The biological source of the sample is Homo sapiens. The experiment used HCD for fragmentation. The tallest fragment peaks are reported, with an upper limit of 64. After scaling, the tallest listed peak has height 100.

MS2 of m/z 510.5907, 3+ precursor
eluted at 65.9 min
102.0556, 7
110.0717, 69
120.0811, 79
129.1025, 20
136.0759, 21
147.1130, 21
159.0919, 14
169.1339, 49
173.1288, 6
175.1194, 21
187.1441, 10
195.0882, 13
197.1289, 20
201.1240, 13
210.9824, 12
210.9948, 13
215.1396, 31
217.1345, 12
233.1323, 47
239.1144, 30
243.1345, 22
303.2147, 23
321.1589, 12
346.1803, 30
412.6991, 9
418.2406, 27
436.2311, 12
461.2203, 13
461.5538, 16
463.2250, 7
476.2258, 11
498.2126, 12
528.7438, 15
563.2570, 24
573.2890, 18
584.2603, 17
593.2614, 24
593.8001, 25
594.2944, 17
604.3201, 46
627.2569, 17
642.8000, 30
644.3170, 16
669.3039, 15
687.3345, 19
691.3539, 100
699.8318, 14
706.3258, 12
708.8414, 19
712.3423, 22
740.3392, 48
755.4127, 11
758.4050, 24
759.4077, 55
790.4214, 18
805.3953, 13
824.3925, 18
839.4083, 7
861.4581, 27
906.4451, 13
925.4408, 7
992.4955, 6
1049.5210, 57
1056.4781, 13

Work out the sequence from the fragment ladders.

The precursor is at m/z 510.5907, its charge is 3+, and its neutral mass is 1528.750 Da.

y ladder as read from the C-terminus, with water plus a proton (19.018) as the base:
y1 147.1130: +128.0952 = K
y2 303.2147: +156.1017 = R
y3 418.2406: +115.0259 = D
y4 604.3201: +186.0795 = W
y5 691.3539: +87.0338 = S
y6 790.4214: +99.0675 = V
y7 861.4581: +71.0367 = A
y8 992.4955: +131.0374 = M
y9 1049.5210: +57.0255 = G
MH+ - last y ion: 480.24 = an unassigned stretch

Series: b; read from: N-terminus; start: a proton (1.007):
b2 243.1345: +242.1272 = a mass that would fit E + L/I, or K + N
b ion 669.3039: +426.1694 = an unassigned stretch
b ion 740.3392: +71.0353 = A
b ion 839.4083: +99.0691 = V

Across the two ladders, b 243.1345 to the complement of y 1049.5210: 238.11 = a mass that would fit H + T

That gives {242.1272}{238.11}GMAVSWDRK; these steps do not settle the rest.

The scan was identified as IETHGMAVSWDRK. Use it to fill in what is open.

IE weighs 242.127, for the gap of 242.1272.
TH weighs 238.107, for the gap of 238.11.
Total: 1528.746 Da calculated, 1528.750 Da from the precursor.

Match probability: 99%
Peak annotations: 102.0556 is Imm-E | 110.0717 is Imm-H | 129.1025 is y1-H2O | 147.1130 is y1 | 159.0919 is Imm-W | 195.0882 is internal HG | 215.1396 is a2 | 239.1144 is internal TH | 243.1345 is b2 | 303.2147 is y2 | 346.1803 is y5(2+) | 418.2406 is y3 | 604.3201 is y4 | 644.3170 is y11(2+) | 669.3039 is b6 | 691.3539 is y5 | 699.8318 is y12-H2O(2+) | 708.8414 is y12(2+) | 712.3423 is a7 | 740.3392 is b7 | 790.4214 is y6 | 839.4083 is b8 | 861.4581 is y7 | 992.4955 is y8 | 1049.5210 is y9